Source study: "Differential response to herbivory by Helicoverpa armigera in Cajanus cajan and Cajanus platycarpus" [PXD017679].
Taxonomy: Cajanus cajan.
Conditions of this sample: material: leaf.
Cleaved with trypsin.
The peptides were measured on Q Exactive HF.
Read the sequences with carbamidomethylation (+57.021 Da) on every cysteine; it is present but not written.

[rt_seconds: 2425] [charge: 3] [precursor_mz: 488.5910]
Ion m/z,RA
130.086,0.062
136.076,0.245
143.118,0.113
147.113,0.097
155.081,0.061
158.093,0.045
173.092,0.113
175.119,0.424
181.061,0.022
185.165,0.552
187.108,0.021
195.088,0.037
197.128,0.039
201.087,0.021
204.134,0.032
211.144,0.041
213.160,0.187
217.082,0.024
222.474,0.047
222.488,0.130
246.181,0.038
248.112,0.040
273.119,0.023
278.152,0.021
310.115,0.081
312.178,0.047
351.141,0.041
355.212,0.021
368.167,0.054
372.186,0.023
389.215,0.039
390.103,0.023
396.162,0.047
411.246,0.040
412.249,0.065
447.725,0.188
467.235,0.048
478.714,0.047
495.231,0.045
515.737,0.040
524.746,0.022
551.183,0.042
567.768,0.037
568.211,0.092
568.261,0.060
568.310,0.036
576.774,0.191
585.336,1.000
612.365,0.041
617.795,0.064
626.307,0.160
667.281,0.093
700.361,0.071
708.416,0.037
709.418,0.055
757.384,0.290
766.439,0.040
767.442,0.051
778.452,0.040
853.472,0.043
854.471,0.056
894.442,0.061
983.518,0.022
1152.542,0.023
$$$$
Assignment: VLVSGNHGDPVVDR
Match probability: 99%
Close rivals: -
Error: -1.1 ppm
Bond coverage: 8 of 13
Protein: Gibberellin receptor GID1L2 (KK1_036636, A0A151RHK8)
Position in protein: 176-189
Organism: Cajanus cajan
Observed mass: 1462.751 Da
Assigned peaks:
175.119  y1+
389.215  y3+
585.336  y5+
700.361  y6+
757.384  y7+
894.442  y8+
447.725  y8++
1152.542  y11+
576.774  y11++
626.307  y12++
213.160  b2+
158.093  y1-NH3+
273.119  y2-NH3+
372.186  y3-NH3+
568.310  y5-NH3+
524.746  y10-NH3++
567.768  y11-H2O++
568.261  y11-NH3++
617.795  y12-NH3++
185.165  a2+
187.108  int. VS
195.088  int. HG
197.128  int. PV
310.115  int. HGD
396.162  int. SGNH